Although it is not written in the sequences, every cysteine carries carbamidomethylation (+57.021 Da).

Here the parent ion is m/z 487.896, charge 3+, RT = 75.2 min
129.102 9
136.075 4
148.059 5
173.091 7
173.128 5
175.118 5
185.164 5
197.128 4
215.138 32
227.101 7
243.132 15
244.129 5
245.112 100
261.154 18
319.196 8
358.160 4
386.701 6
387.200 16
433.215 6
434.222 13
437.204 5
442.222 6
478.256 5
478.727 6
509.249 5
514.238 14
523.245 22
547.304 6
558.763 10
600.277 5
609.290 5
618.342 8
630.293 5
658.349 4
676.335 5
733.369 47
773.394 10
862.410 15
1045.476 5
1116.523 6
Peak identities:
  245.112 y2
  523.245 b9 2+
  514.238 b9-H2O 2+
  558.763 b10 2+
  227.101 y2-H2O
  173.091 internal TA
  478.727 b8-H2O 2+
  1116.523 b10
  437.204 b7 2+
  148.059 y1
  609.290 b11 2+
  600.277 b11-H2O 2+
  1045.476 b9
  244.129 internal TAA
  136.075 Y immonium
Leading candidate: KGHYLNCTAATPE
Match confidence: 0.85
PTMs: only the fixed ones | Calculated monoisotopic mass: 1460.6718 Da | Intensity explained: 44% | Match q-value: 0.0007 | Order taken from the database: K1-C7, T8-A9

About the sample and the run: Digested with trypsin. Precursors were fragmented using HCD; instrument: Q Exactive.